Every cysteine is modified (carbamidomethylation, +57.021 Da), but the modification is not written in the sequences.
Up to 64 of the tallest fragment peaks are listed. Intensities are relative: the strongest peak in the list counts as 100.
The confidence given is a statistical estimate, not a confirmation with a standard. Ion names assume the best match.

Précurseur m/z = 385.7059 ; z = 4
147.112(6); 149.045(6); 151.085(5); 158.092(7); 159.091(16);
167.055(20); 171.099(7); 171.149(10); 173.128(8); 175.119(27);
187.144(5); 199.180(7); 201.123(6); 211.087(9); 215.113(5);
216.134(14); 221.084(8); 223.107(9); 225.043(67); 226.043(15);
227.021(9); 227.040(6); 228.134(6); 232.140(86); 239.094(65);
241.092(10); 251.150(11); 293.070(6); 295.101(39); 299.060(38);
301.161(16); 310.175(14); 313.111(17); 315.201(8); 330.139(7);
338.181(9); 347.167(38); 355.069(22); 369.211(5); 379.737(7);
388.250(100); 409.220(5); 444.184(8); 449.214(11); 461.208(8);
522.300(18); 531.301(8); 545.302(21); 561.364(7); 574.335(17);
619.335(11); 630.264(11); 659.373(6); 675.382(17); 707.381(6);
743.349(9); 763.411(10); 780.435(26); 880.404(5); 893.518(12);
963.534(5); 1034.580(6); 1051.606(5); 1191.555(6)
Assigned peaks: [(232.140, "y2"), (347.167, "y3"), (175.119, "y1"), (780.435, "b7"), (159.091, "immonium W"), (216.134, "b2"), (893.518, "b8"), (630.264, "y5-NH3"), (763.411, "b7-NH3"), (743.349, "y6-NH3"), (338.181, "int(SLH)"), (444.184, "y4-NH3"), (531.301, "b9-H2O²⁺"), (461.208, "y4"), (315.201, "b3"), (158.092, "y1-NH3"), (330.139, "y3-NH3"), (880.404, "y7-NH3"), (215.113, "y2-NH3")]
Best candidate: SKVQSLHLWNN[Deamidated]GR (99%)
Calculated monoisotopic mass: 1538.7954 Da
Error: -0.6 ppm
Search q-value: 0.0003
Measured neutral mass: 1538.794 Da

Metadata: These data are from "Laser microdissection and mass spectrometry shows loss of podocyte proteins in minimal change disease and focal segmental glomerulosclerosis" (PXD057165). The material is from Homo sapiens. Sample conditions: material: kidney glomeruli (laser-microdissected, FFPE biopsy); clinical group: membranous nephropathy. Cleaved with trypsin. The instrument in this experiment was Q Exactive.